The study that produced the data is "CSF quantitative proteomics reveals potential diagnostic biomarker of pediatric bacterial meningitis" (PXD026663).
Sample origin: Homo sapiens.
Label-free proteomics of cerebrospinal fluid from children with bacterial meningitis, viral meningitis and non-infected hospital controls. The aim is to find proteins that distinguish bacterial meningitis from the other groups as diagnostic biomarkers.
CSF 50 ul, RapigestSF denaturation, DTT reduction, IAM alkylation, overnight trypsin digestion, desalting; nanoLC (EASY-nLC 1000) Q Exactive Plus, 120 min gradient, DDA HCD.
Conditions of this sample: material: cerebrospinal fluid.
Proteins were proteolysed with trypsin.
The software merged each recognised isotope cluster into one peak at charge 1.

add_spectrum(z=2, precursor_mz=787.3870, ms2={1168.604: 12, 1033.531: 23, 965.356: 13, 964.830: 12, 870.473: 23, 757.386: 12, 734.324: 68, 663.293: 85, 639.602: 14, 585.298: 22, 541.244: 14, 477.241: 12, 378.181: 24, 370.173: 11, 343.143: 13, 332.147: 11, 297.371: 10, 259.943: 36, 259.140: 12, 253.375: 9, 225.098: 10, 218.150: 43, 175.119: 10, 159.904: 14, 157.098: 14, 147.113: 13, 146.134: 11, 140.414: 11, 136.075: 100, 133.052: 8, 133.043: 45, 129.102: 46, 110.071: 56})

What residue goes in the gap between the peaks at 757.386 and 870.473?
Spacing 113.087 -> leucine or isoleucine (L/I), residue mass 113.084.

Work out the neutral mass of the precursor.
Mass (neutral) 1572.759 Da, computed as (m/z − 1.00728) × 2.

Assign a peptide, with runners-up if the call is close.
LRAEDTALYYC(cam)AK (confidence 99%)

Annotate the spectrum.
  129.102 y1-H2O
  133.043 imm(C(cam))
  136.075 imm(Y)
  147.113 y1
  218.150 y2
  378.181 y3
  541.244 y4
  585.298 b5
  757.386 b7
  870.473 b8
  1033.531 b9

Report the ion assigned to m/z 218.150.
m/z 218.150 = y2; the last 2 residues (AK), charge 1+.

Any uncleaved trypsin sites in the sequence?
1, C-terminal to R2.

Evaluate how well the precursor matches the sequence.
The calculated m/z is 787.3876, so the error is -0.8 ppm.

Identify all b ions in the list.
b5, b7, b8 and b9.